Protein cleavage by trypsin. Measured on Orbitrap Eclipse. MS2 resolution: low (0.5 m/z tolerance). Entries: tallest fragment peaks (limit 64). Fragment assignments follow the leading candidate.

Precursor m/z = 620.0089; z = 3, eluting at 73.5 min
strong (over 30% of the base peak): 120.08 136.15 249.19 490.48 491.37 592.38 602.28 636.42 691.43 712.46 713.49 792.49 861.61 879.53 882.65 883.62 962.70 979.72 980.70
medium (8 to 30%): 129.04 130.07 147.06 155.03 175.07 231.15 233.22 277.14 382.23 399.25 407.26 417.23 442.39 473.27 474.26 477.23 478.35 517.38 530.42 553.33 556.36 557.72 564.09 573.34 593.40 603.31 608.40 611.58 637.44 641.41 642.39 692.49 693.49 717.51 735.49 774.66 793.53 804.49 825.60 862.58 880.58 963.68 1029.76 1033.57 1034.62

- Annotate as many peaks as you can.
  120.08  F immonium
136.15  Y immonium
147.06  y1
407.26  y3
473.27  b5
478.35  y4
490.48  y9^2+
517.38  b11^2+
608.40  a6
636.42  b6
637.44  b6 isotope
641.41  y5
712.46  y6
713.49  y6 isotope
717.51  b15-18^2+ or b7-18
735.49  b7
792.49  b8
825.60  y7
879.53  b9
880.58  b9 isotope
882.65  y8
883.62  y8 isotope
979.72  y9
980.70  y9 isotope
1033.57  b11
1034.62  b11 isotope

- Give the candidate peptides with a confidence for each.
  - KGSTVYVGSPGIAYAFLK	secure, 99%

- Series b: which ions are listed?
  b5, b6, b7, b8, b9 and b11.

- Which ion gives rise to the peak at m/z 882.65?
  Peak at m/z 882.65, assigned y8: the last 8 residues (GIAYAFLK), charge 1+.

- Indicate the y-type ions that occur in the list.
  y1, y3, y4, y5, y6, y7, y8 and y9.

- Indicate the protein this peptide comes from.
  Lanthionine synthetase C family protein (TGME49_213730, S8FC38), residues 64 to 81.